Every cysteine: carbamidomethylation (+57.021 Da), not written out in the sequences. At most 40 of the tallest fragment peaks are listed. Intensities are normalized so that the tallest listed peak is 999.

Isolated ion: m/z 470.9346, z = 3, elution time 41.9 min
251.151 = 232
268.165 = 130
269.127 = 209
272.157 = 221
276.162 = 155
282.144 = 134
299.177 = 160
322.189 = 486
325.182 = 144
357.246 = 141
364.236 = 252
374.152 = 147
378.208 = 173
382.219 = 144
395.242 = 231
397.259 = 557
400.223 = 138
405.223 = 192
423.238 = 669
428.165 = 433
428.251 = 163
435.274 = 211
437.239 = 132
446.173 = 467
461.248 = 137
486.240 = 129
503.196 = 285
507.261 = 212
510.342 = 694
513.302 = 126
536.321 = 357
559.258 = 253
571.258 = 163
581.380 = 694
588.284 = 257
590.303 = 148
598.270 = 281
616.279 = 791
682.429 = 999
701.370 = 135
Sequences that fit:
1. [+27.9949]-CKELGITALHIK: 0.85
Modified residues: formylation on the N-terminus
Calculated monoisotopic mass: 1409.7701 Da
Explained intensity: 64%
Bond coverage: 7 of 11
Observed mass: 1409.782 Da
Annotated peaks: 251.151 -> internal-LH | 322.189 -> internal-ALH | 364.236 -> internal-LHI | 397.259 -> y3 | 423.238 -> internal-TALH | 428.165 -> b3-18 | 428.251 -> internal-KELG | 435.274 -> internal-ALHI | 446.173 -> b3 | 510.342 -> y4 | 559.258 -> b4 | 581.380 -> y5 | 588.284 -> a5 | 598.270 -> b5-18 | 616.279 -> b5 | 682.429 -> y6

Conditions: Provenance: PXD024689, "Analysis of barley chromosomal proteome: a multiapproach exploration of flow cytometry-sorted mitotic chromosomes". The biological source of the sample is Hordeum vulgare. Experimental condition: strain: Morex. Cleaved with trypsin. Instrument for these spectra: maXis.